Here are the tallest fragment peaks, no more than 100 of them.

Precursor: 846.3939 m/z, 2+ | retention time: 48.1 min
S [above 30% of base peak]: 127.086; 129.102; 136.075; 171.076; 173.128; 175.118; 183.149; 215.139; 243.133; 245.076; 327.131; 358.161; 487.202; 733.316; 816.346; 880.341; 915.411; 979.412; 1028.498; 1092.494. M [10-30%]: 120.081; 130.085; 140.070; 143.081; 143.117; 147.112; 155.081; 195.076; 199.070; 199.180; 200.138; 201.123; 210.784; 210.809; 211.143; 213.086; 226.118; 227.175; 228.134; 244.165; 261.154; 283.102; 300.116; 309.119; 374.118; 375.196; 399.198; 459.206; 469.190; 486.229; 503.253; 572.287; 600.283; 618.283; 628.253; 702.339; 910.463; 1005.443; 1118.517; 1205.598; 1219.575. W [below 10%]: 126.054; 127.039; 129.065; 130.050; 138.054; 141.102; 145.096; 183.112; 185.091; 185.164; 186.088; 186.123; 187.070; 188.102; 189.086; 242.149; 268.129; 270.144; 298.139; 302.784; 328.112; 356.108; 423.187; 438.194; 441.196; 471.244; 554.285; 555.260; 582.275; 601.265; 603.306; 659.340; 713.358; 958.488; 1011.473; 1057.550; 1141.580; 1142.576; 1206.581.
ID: LEDEILVM(ox)DDQNNK 0.99
Modified residues: oxidation on M8; Theoretical neutral mass: 1690.7720 Da; Error: +0.7 ppm; Matched intensity: 48%; Cleavages seen: 12 of 13; Taxon: Homo sapiens
Peaks accounted for: 147.112 -> y1, 261.154 -> y2, 375.196 -> y3, 503.253 -> y4, 618.283 -> y5, 733.316 -> y6, 880.341 -> y7, 979.412 -> y8, 1092.494 -> y9, 1205.598 -> y10, 243.133 -> b2, 358.161 -> b3, 487.202 -> b4, 600.283 -> b5, 713.358 -> b6, 129.102 -> y1-H2O, 130.085 -> y1-NH3, 486.229 -> y4-NH3, 601.265 -> y5-NH3, 816.346 -> y7-CH4SO, 915.411 -> y8-CH4SO, 1028.498 -> y9-CH4SO, 1141.580 -> y10-CH4SO, 469.190 -> b4-H2O, 582.275 -> b5-H2O, 215.139 -> a2, 459.206 -> a4, 572.287 -> a5, 356.108 -> EDE-H2O internal, 374.118 -> EDE internal, 471.244 -> DEIL internal, 1142.576 -> y10-CH4SO isotope

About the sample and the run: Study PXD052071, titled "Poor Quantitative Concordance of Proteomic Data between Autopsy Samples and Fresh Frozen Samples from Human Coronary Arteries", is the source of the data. Sample species: Homo sapiens. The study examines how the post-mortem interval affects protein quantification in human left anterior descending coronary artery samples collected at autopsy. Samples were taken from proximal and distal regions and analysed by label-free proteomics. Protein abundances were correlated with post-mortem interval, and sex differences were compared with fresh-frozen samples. Conditions of this sample: material: left anterior descending coronary artery, proximal segment. Proteins were cut into peptides with trypsin. Instrument: Q Exactive HF (fragmentation by HCD).